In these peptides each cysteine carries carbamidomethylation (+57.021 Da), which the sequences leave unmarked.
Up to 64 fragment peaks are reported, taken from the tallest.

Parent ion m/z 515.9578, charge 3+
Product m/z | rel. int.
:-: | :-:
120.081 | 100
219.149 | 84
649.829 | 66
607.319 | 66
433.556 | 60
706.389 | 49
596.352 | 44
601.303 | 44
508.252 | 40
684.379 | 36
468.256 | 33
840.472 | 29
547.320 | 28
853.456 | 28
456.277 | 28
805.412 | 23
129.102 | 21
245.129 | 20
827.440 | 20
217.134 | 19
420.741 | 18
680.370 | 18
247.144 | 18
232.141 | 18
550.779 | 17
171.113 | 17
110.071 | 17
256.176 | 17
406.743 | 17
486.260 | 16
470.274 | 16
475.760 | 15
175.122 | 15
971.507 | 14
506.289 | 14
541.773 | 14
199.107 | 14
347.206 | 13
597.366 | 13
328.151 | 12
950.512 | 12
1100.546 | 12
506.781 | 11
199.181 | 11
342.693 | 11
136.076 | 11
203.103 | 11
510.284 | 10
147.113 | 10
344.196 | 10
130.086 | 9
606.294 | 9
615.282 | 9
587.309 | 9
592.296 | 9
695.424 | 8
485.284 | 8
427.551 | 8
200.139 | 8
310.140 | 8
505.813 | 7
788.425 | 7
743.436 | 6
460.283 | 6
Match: RVPDKPFVVFEGR 0.99
PTMs: none
Formula: C72H112N20O18
Precursor mass error: +3.4 ppm
Bonds covered: 9 of 12
Interpreted peaks:
120.081  b2-NH3++
175.122  y1
232.141  y2
256.176  b2
344.196  PFV internal
347.206  b6++
420.741  b7++
468.256  b4
470.274  b8++
475.760  y8++
508.252  y4
510.284  p-NH3+++
596.352  b5
607.319  y5
706.389  y6
840.472  b7
853.456  y7
950.512  y8

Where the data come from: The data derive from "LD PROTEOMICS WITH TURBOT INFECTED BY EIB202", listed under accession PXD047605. The sample is from Scophthalmus maximus. Conditions of this sample: material: liver lipid droplets; time: 48 hours post-injection; treatment: PBS injection (control). For digestion, trypsin was used. Note that the data were acquired on Q Exactive HF with HCD fragmentation.